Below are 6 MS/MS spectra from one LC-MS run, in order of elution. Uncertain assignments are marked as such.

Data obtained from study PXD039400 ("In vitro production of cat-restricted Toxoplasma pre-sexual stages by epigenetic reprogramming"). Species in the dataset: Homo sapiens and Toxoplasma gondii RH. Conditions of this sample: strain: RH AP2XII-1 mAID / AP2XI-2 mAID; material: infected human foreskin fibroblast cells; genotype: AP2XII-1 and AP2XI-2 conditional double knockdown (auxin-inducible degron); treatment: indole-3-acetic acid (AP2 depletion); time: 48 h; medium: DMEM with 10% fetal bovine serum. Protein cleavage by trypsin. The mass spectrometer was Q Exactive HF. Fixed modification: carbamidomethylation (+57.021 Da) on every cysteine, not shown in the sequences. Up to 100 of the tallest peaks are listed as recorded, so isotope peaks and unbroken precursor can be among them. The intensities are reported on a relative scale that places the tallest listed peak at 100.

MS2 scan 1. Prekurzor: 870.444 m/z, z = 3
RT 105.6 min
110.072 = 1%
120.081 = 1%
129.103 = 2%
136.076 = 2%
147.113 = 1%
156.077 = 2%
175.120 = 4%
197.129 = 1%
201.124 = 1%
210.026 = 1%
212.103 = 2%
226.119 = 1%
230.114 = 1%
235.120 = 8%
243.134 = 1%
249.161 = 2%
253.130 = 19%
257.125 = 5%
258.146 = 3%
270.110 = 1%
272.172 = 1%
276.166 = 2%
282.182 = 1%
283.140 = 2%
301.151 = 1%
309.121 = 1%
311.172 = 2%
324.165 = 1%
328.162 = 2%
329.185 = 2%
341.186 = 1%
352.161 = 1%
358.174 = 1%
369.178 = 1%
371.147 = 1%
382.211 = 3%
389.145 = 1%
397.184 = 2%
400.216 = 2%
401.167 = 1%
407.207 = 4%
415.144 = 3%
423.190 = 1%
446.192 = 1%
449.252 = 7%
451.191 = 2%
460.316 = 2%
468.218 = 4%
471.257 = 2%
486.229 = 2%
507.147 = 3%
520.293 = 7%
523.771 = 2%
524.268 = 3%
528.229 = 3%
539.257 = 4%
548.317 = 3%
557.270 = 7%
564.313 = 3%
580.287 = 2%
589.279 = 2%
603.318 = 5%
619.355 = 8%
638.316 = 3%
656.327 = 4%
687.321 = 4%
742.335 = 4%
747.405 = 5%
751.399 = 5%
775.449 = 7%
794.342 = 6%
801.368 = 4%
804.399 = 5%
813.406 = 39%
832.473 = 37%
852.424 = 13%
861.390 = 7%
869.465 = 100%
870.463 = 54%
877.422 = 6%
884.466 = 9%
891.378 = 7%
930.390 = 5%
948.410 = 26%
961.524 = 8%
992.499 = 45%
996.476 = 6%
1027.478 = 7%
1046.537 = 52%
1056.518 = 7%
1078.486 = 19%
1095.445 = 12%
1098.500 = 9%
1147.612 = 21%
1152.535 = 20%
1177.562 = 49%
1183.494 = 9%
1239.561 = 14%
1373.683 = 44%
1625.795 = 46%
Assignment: no confident match

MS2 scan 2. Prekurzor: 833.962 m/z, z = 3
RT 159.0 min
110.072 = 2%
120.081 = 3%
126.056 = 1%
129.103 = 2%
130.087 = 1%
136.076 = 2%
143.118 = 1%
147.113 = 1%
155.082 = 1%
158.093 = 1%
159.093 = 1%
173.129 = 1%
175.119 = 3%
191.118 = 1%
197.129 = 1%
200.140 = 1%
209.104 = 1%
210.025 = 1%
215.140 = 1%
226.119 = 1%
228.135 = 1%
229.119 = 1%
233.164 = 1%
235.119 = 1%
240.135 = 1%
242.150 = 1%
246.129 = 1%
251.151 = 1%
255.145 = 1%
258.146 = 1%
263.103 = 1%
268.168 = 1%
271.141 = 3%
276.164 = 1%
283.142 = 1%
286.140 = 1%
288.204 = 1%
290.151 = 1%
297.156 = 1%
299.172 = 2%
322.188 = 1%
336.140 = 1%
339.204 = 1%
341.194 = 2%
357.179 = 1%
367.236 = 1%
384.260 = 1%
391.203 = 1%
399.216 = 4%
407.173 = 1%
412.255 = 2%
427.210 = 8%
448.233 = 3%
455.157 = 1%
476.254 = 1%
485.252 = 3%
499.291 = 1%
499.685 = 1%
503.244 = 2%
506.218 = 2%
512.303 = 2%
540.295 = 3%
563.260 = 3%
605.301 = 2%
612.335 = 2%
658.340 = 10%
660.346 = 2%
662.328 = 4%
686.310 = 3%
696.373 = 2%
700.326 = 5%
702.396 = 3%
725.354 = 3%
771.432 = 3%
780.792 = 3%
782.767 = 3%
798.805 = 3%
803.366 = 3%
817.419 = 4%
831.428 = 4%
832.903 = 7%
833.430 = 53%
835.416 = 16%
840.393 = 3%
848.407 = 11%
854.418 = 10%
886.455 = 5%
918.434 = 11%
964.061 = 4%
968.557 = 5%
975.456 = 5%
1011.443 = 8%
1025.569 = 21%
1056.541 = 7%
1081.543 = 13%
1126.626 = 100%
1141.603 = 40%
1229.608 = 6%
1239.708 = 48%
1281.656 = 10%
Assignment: not identified

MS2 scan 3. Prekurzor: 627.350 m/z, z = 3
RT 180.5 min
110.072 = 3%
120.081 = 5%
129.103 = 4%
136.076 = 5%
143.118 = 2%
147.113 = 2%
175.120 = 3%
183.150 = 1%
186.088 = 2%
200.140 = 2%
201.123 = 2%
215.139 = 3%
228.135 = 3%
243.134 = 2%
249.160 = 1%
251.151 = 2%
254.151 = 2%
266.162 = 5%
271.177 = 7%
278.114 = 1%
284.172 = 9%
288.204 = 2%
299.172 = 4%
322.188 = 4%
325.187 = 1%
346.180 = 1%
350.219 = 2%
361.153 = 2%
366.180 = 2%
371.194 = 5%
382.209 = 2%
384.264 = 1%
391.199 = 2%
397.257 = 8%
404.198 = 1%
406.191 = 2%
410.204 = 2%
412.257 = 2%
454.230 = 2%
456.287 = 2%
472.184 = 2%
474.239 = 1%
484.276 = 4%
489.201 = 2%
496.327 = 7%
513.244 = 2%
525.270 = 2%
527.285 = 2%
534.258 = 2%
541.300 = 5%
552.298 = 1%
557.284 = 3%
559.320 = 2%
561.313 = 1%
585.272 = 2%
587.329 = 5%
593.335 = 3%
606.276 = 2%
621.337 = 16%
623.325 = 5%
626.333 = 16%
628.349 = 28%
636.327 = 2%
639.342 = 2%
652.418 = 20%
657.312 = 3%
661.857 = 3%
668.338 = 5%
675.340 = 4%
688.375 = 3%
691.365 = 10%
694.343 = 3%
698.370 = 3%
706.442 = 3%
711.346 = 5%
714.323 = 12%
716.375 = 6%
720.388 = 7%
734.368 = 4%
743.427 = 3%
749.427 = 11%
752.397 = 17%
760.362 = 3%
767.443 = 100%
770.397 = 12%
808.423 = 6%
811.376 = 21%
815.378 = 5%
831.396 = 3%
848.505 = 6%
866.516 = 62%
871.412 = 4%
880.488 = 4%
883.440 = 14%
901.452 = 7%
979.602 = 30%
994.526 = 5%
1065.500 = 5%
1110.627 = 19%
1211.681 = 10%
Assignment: unidentified

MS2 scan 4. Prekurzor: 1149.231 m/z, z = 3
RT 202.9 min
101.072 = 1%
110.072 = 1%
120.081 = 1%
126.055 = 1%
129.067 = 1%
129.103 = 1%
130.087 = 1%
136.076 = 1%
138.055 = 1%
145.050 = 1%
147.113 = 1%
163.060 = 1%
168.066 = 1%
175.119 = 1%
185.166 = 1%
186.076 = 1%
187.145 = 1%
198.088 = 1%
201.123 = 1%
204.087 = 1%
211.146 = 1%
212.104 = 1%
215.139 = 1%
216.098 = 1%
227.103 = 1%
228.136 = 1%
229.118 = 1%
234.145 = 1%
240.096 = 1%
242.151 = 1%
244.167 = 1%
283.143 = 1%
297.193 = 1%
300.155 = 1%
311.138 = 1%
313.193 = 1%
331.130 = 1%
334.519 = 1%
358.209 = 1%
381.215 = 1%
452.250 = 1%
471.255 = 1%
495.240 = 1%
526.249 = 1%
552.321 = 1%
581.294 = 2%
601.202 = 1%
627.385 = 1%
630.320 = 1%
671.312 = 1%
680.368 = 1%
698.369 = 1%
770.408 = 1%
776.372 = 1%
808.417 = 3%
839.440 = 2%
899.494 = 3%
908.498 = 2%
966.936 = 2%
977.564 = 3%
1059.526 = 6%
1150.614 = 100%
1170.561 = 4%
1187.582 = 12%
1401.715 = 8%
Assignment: ESNPEPLKVEMTTEMNTLTIQCGSQGVLNPK
Estimated confidence: 90%
Calculated monoisotopic mass: 3444.6575 Da
Intensity explained: 24%
Peaks accounted for:
101.072,immonium Q
129.103,y1-H2O
130.087,y1-NH3
147.113,y1
187.145,internal-TL-CO
198.088,internal-NT-H2O
201.123,internal-VE-CO
211.146,internal-PL
212.104,internal-NP
215.139,internal-TL
216.098,internal-NT
227.103,internal-PE
228.136,internal-LN
229.118,internal-VE
242.151,internal-IQ
244.167,y2
331.130,b3
358.209,y3
627.385,y6
899.494,y9
1059.526,y10
1170.561,y11-NH3
1187.582,y11
1401.715,y13

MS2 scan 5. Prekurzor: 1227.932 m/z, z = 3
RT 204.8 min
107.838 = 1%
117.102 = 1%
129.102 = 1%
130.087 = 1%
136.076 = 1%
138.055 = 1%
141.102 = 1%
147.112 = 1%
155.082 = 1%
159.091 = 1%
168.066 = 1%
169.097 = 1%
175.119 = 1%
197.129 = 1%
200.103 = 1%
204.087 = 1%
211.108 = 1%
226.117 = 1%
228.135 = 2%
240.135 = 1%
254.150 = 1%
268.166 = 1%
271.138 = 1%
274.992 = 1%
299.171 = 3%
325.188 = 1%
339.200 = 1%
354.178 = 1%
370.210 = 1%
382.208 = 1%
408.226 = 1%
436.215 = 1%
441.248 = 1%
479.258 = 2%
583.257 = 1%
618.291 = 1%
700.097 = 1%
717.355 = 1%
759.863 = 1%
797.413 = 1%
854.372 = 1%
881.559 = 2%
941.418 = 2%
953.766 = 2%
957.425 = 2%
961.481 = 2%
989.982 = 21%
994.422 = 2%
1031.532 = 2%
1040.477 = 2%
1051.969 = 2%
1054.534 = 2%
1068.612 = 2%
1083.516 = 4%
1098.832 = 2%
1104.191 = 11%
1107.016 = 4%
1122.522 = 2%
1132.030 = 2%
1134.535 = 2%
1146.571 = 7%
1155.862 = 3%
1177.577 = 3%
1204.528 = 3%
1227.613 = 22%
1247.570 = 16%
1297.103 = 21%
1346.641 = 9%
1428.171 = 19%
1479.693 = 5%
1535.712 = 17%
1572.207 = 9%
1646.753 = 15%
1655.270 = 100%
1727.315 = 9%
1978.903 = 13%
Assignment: not identified

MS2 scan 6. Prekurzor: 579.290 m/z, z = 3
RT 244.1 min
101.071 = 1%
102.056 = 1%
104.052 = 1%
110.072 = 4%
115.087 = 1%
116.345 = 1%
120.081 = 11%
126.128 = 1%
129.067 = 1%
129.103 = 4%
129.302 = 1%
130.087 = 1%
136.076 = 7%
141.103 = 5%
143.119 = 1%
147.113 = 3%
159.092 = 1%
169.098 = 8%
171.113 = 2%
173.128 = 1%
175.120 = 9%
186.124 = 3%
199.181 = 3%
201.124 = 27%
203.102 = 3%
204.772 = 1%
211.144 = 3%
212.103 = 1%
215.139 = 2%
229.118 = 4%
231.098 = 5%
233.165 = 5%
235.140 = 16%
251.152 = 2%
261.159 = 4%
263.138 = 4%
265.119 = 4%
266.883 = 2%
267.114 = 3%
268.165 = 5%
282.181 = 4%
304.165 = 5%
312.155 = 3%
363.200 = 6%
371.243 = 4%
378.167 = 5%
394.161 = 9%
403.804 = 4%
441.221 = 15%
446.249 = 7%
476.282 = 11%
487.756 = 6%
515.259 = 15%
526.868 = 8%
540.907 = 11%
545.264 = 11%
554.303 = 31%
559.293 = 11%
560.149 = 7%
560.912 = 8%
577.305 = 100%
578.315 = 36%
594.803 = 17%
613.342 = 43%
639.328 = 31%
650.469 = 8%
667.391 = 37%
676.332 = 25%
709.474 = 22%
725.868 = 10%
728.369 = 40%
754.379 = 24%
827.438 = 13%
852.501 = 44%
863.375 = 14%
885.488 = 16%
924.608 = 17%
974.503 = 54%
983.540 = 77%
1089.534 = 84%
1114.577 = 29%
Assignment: no confident match
A peptide near this m/z would explain some peaks: LPAVYVDFVDHITSR/3 at m/z 577.98, with y1 175.120, b2 211.144, b3 282.181, y3 363.200, y4 476.282, y5 613.342, y6 728.369, y7 827.438, y8 974.503, y9 1089.534